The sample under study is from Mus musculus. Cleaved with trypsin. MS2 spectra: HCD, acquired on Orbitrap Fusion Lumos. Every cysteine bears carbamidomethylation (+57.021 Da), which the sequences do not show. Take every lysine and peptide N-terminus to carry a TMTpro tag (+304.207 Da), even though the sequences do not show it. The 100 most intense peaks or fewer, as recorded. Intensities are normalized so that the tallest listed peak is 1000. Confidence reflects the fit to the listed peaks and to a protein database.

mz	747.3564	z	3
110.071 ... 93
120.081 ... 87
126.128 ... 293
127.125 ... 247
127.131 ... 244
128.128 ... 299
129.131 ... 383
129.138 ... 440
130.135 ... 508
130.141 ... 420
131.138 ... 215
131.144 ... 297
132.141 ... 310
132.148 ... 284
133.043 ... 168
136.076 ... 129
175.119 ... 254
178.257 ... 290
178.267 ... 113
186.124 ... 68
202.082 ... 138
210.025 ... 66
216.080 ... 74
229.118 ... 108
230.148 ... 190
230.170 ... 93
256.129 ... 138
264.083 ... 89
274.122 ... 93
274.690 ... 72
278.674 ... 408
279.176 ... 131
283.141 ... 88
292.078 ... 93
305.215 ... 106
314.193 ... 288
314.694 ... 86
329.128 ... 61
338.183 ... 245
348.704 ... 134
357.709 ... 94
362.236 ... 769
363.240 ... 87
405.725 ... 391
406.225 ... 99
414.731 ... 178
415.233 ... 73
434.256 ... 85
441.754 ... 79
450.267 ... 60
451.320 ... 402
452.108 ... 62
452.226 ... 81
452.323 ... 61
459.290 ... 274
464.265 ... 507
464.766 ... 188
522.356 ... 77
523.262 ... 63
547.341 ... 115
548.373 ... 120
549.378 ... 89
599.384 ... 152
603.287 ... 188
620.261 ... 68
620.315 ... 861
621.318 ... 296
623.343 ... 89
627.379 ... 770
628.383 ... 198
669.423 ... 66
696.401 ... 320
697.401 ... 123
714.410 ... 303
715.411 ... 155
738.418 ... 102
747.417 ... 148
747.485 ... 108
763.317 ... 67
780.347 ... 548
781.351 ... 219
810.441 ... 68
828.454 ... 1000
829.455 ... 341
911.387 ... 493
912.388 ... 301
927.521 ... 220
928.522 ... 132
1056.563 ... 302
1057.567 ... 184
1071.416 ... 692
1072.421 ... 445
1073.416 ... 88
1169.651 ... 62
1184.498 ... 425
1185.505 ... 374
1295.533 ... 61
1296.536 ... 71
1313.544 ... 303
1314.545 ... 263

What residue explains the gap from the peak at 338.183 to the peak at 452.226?
Spacing 114.043 -> asparagine (N), residue mass 114.043.

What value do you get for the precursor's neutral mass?
From (m/z − 1.00728) × 3 we get 2239.047 Da.

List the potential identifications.
GPPASNVELCMCPANYR
Confidence: very strong
Alternatives: none close

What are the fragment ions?
175.12: y1 +R, 338.18: y2 +Y, 452.23: y3 +N, 523.26: y4 +A, 620.32: y5 +P, 780.35: y6 +C, 911.39: y7 +M, 1071.42: y8 +C, 1184.50: y9 +L, 1313.54: y10 +E, 362.24: b1 +G, 459.29: b2 +P, 627.38: b4 +PA, 714.41: b5 +S, 828.45: b6 +N, 927.52: b7 +V, 1056.56: b8 +E, 1169.65: b9 +L, 603.29: y5-NH3, 763.32: y6-NH3, 1295.53: y10-H2O, 696.40: b5-H2O, 810.44: b6-H2O, 599.38: a4, 202.08: int(SN), 229.12: int(VE), 256.13: int(PAS), 264.08: int(CM-CO), 274.12: int(LC), 283.14: int(PAN), 292.08: int(CM), 329.13: int(CPA), 452.11: int(CMC), 133.04: imm. C(cam), 136.08: imm. Y, 305.22: whole tag, 126.13: reporter, 127.13: reporter, 127.13: reporter, 128.13: reporter, 129.13: reporter, 129.14: reporter, 130.14: reporter, 130.14: reporter, 131.14: reporter, 131.14: reporter, 132.14: reporter, 132.15: reporter, 363.24: b1 isotope, 621.32: y5 isotope, 628.38: b4 isotope, 697.40: b5-H2O isotope, 715.41: b5 isotope, 781.35: y6 isotope, 829.46: b6 isotope, 912.39: y7 isotope, 928.52: b7 isotope, 1057.57: b8 isotope, 1072.42: y8 isotope, 1073.42: y8 2nd isotope, 1185.51: y9 isotope, 1296.54: y10-H2O isotope, 1314.55: y10 isotope

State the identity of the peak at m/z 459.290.
The signal at m/z 459.290 corresponds to b2, namely the first 2 residues (GP), charge 1+.